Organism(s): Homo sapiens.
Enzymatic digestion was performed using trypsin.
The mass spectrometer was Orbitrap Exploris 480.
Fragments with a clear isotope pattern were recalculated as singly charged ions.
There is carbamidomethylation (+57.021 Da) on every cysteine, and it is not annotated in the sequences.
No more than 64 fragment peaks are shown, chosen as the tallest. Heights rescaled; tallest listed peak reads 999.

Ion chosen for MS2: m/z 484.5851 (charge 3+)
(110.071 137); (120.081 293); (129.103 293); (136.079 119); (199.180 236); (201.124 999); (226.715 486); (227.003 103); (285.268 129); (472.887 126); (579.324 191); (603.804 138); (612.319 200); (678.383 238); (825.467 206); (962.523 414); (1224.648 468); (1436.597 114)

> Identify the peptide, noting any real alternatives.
{"DIFNHFVQLYR": "99%"}

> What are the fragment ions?
110.071 → imm. H
120.081 → imm. F
136.079 → imm. Y
201.124 → a2
579.324 → y4
603.804 → y9-NH3(2+)
612.319 → y9(2+)
678.383 → y5
825.467 → y6
962.523 → y7

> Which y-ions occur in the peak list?
y4, y5, y6, y7 and y9.